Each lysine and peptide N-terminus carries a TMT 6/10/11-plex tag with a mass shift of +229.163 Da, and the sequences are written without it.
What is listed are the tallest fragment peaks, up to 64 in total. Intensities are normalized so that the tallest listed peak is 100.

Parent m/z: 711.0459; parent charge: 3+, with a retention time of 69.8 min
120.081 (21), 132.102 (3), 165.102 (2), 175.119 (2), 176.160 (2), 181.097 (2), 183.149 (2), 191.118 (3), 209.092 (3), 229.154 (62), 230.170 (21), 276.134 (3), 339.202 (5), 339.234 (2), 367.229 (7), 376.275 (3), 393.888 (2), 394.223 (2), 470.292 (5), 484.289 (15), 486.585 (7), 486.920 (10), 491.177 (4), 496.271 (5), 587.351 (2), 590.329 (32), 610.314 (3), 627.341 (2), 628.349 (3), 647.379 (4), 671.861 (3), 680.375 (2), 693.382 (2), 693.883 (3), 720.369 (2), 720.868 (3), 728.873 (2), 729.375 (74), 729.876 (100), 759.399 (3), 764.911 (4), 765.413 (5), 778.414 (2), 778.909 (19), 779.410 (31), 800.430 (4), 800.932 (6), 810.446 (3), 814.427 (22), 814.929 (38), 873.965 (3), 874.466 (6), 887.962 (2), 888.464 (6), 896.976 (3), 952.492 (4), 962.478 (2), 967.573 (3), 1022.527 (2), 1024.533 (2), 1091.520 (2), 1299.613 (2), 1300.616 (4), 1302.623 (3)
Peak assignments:
120.081  imm F
132.102  y1
229.154  y2
230.170  whole tag
276.134  int(FQ)
339.202  y3-H2O
339.234  a1
367.229  b1
484.289  b4++
491.177  int(PDYD)
496.271  b2
590.329  b6++
610.314  b3
671.861  b7++
720.369  b8-H2O++
720.868  b8-NH3++
729.375  b8++
729.876  b8++ isotope
778.909  b9++
779.410  b9++ isotope
814.427  b10++
814.929  b10++ isotope
887.962  b11++
967.573  b4
Best hit: HENKPDYDVAFQPL - near certain
PTMs: only the fixed ones
Theoretical neutral mass: 2130.1151 Da
Mass error: +0.3 ppm
Cleavages seen: 12 of 13
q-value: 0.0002
Protein match: LD27185p (GstO2, Q7K206)
Taxon: Drosophila melanogaster
Neutral mass: 2130.116 Da

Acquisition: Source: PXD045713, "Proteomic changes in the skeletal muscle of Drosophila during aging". The sample derives from Drosophila melanogaster. Conditions of this sample: run type: fraction series; strain: w1118; material: thorax (skeletal muscle), male; mixed conditions: age 1 week and 8 weeks; fraction: 10. Enzymatic digestion was performed using trypsin. The instrument in this experiment was Orbitrap Fusion; ions were fragmented by HCD.